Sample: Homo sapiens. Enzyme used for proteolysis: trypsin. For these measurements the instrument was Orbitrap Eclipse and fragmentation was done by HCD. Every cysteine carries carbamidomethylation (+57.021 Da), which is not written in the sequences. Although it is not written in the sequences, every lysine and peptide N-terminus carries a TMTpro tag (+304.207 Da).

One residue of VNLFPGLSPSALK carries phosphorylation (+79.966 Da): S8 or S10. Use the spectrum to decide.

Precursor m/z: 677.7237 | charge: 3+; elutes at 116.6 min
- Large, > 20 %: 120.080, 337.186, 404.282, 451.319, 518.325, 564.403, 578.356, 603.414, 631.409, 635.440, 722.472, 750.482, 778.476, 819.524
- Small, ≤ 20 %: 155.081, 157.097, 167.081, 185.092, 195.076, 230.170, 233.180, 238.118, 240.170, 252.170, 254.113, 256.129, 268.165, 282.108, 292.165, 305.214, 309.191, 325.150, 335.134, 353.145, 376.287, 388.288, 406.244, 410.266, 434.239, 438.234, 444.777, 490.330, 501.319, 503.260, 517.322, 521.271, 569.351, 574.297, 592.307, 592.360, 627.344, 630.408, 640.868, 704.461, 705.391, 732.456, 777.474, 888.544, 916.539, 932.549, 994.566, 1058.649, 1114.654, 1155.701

Evidence: y5++ at 410.266, y4 at 722.472 and y5 at 819.524. Fits S8. Does not fit S10. Result: site S8, VNLFPGLS[Phospho]PSALK.

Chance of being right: 0.99
Peak assignments:
m/z 451.319: y1
m/z 564.403: y2
m/z 635.440: y3
m/z 722.472: y4
m/z 819.524: y5
m/z 410.266: y5++
m/z 627.344: y9++
m/z 404.282: b1
m/z 518.325: b2
m/z 631.409: b3
m/z 778.476: b4
m/z 932.549: b6
m/z 704.461: y4-H2O
m/z 888.544: y6-H3PO4
m/z 444.777: y6-H3PO4++
m/z 501.319: y7-H3PO4++
m/z 1058.649: y8-H3PO4
m/z 1155.701: y9-H3PO4
m/z 578.356: y9-H3PO4++
m/z 1114.654: b8-H3PO4
m/z 376.287: a1
m/z 490.330: a2
m/z 603.414: a3
m/z 750.482: a4
m/z 155.081: internal PG
m/z 157.097: internal PS-CO
m/z 167.081: internal PS-H2O
m/z 185.092: internal PS
m/z 238.118: internal PSA-H2O
m/z 256.129: internal PSA
m/z 268.165: internal PGL
m/z 120.080: imm. F
m/z 305.214: cleaved tag